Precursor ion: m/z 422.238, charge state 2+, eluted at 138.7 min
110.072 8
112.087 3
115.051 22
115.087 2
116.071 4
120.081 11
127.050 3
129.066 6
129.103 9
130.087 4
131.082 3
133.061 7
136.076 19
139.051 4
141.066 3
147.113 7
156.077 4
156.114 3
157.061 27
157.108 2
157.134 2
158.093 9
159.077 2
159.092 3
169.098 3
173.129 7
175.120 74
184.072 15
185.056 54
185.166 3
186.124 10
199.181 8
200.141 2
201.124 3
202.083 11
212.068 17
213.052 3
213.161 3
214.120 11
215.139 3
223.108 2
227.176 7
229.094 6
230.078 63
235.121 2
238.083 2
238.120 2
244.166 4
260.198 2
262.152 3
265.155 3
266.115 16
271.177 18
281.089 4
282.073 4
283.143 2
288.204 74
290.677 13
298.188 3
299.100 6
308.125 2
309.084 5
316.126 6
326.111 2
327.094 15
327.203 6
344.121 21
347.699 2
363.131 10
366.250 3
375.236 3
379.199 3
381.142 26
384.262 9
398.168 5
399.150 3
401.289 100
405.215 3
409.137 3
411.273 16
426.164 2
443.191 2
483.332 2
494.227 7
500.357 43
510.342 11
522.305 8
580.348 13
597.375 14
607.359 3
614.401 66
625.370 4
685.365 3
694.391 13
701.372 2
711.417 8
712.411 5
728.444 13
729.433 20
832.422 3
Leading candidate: NNDVIIR (very high, 99%)
Mods: none | Theoretical neutral mass: 842.4610 Da | Bonds covered: 6 of 6 | Observed mass: 842.461 Da
Fragment matches:
mz,ion
175.12,y1
288.20,y2
401.29,y3
500.36,y4
729.43,y6
229.09,b2
344.12,b3
443.19,b4
157.11,y1-H2O
158.09,y1-NH3
271.18,y2-NH3
384.26,y3-NH3
483.33,y4-NH3
597.38,y5-H2O
711.42,y6-H2O
212.07,b2-NH3
326.11,b3-H2O
327.09,b3-NH3
426.16,b4-NH3
316.13,a3
185.17,internal-VI-CO
199.18,internal-II-CO
202.08,internal-ND-CO
213.16,internal-VI
227.18,internal-II
230.08,internal-ND
112.09,imm R-NH3

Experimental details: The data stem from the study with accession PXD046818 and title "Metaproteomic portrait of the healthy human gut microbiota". The sample: organism: human gut metagenome; material: feces; clinical group: healthy. Enzyme used for proteolysis: trypsin. Instrument used: orbitrap. Fragmentation used: HCD.